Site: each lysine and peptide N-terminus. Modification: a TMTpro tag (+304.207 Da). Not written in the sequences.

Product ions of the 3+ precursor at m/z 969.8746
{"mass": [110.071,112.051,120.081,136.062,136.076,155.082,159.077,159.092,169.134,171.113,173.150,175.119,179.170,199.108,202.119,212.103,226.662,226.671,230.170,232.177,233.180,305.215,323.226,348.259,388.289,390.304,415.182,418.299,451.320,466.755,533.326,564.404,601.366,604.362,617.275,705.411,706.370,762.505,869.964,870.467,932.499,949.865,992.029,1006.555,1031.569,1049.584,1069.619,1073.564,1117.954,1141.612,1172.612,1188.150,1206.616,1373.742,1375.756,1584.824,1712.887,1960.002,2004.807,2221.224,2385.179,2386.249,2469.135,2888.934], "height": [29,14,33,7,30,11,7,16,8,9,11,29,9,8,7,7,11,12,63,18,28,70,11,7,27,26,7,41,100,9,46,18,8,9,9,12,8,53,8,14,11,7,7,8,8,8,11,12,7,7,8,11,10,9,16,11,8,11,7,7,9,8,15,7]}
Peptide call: IDATSASVLASRFDVSGYPTIK isolated at M+1
Confidence in the match: 0.50
Annotation: immonium F at 120.081; immonium Y at 136.076; intact tag at 305.215; a1+ at 390.304; b1+ at 418.299; y1+ at 451.320; b2+ at 533.326; y2+ at 564.404; b3+ at 604.362; b4+ at 705.411; y4+ at 762.505; b14++ at 869.964; b14++ isotope at 870.467; b7-H2O+ at 932.499; b8-H2O+ at 1031.569; b8+ at 1049.584; y7+ at 1069.619

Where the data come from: This sample is of Homo sapiens origin. The sample: strain: LNCaP; material: nuclear lysate. enzyme=trypsin. Mass spectrometer Orbitrap Exploris 480, fragmentation HCD.